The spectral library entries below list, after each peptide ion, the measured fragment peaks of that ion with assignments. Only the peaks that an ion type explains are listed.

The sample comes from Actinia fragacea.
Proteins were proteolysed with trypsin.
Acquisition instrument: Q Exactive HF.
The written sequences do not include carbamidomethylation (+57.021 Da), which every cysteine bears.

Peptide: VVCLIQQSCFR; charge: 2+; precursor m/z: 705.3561
101.071	6	imm Q
120.081	8	imm F
133.043	43	imm C(cam)
171.149	46	a2+
175.119	18	y1+
199.144	26	b2+
246.126	32	CL-CO internal
260.106	8	VC internal
274.121	36	CL internal
322.187	7	y2+
359.173	52	b3+
373.189	14	VCL internal
387.205	14	CLI internal
472.257	10	b4+
482.218	10	y3+
486.274	6	VCLI internal
569.248	32	y4+
680.282	8	y5-NH3+
697.308	37	y5+
807.355	8	y6-H2O+
808.341	15	y6-NH3+
825.365	100	y6+
921.430	8	y7-NH3+
938.448	93	y7+
1051.529	46	y8+
1211.563	56	y9+
Confidence: 0.99

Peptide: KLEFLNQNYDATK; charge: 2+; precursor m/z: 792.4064
120.081	17	imm F
129.102	100	y1-H2O+
130.086	16	y1-NH3+
136.075	67	imm Y
147.112	37	y1+
242.185	17	b2+
248.160	19	y2+
319.197	25	y3+
371.229	31	b3+
434.224	15	y4+
783.895	21	p-NH3++
953.424	38	y8+
1066.508	29	y9+
1213.572	24	y10+
1342.616	28	y11+
1455.718	20	y12+
Confidence: 0.99